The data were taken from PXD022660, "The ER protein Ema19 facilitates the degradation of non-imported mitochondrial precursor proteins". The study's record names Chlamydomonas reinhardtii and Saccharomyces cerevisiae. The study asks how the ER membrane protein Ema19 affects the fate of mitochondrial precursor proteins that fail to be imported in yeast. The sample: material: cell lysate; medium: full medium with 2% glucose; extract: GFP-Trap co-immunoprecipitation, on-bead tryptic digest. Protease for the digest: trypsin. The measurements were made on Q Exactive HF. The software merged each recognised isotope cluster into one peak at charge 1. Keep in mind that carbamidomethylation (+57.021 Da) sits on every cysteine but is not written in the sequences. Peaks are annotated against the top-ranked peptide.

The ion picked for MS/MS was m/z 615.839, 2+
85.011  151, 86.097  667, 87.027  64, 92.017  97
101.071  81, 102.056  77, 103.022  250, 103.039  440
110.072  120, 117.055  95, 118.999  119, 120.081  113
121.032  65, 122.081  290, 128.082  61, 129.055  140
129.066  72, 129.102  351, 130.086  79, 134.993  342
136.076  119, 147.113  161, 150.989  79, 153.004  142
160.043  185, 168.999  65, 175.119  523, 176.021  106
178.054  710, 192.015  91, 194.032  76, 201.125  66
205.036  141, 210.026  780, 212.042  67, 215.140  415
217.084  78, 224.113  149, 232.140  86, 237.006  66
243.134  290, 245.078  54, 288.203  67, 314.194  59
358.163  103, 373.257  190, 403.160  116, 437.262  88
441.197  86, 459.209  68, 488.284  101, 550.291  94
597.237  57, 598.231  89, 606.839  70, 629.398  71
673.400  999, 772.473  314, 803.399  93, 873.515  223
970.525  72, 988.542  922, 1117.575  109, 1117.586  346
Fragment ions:
175.12 → y1 +R
373.26 → y3 +VV
488.28 → y4 +D
673.40 → y6 +GK
772.47 → y7 +V
873.52 → y8 +T
437.26 → y8++
988.54 → y9 +D
1117.59 → y10 +E
243.13 → b2 +IE
358.16 → b3 +D
459.21 → b4 +T
970.53 → y9-H2O
550.29 → y10-H2O++
441.20 → b4-H2O
215.14 → a2
606.84 → parent-H2O++
201.13 → TV internal
217.08 → DT internal
245.08 → ED internal
86.10 → imm L/I
102.06 → imm E
Potential peptides: {"IEDTVGKDVVR": "very high"}
Chemical formula: C52H91N15O19 | Matched intensity: 47% | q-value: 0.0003 | Protein: Putative glucokinase-2 (EMI2, Q04409) | Position in protein: 187-197 | Species: Saccharomyces cerevisiae | Observed mass: 1229.663 Da | Order taken from the database: G6-K7